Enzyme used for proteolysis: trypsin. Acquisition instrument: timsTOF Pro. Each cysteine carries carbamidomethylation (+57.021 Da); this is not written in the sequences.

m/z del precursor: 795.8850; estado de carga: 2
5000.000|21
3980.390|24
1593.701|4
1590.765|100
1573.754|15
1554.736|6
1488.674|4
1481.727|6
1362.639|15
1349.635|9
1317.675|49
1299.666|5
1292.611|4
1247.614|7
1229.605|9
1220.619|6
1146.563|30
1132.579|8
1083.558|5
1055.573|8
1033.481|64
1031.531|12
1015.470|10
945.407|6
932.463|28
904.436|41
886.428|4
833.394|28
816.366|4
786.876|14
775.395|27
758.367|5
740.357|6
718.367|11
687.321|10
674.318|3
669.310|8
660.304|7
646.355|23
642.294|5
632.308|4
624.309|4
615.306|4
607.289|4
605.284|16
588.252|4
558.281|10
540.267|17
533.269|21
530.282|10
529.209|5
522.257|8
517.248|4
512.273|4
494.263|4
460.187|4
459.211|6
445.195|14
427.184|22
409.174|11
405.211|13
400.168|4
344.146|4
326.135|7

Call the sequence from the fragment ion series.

The precursor is at m/z 795.8850, its charge is 2+, and its neutral mass is 1589.755 Da.

From a start of water plus a proton (19.018), the y ions read from the C-terminal end:
y? 405.211: +386.193 = a stretch of undetermined residues
y? 533.269: +128.058 = Q
y? 646.355: +113.086 = L/I
y? 775.395: +129.040 = E
y? 904.436: +129.041 = E
y? 1033.481: +129.045 = E
y? 1146.563: +113.082 = L/I
y? 1247.614: +101.051 = T
y? 1362.639: +115.025 = D
Last y ion to whole peptide (MH+): 228.12 = possibly D + L/I, or E + V

b series, read from the N-terminus, starting from a proton (1.007):
b? 344.146: +343.139 = a stretch of undetermined residues
b? 445.195: +101.049 = T
b? 558.281: +113.086 = L/I
b? 687.321: +129.040 = E
b? 816.366: +129.045 = E
b? 945.407: +129.041 = E

Putting the steps together: {228.12}DTLEEELQ{386.193}. This is not a full sequence. L stands for leucine or isoleucine, which have the same mass.

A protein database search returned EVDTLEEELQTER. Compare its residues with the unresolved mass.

228.12: EV, 228.111 by calculation
386.193: TER, 386.191 by calculation
Peptide mass: 1589.742 Da (calculated).

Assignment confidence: 99%
Labelled peaks:
b3-H2O+: 326.135
b3+: 344.146
y3+: 405.211
b4-H2O+: 427.184
b4+: 445.195
int(DTLE): 459.211
y8++: 517.248
a5+: 530.282
y4+: 533.269
b5-H2O+: 540.267
b5+: 558.281
y10-H2O++: 615.306
y10++: 624.309
y5+: 646.355
b6-H2O+: 669.310
b6+: 687.321
y6-NH3+: 758.367
y6+: 775.395
precursor-H2O++: 786.876
b7+: 816.366
y7-H2O+: 886.428
y7+: 904.436
b8+: 945.407
y8-H2O+: 1015.470
y8+: 1033.481
y9+: 1146.563
y10-H2O+: 1229.605
y10+: 1247.614
y11+: 1362.639
Likely also present: LEGCTVVDLGCGVGR [z=2] - b4+ 460.187, y6+ 605.284, b6+ 660.304, y7+ 718.367, y8+ 833.394, y9+ 932.463, y10+ 1031.531, y11+ 1132.579, y12+ 1292.611, y13+ 1349.635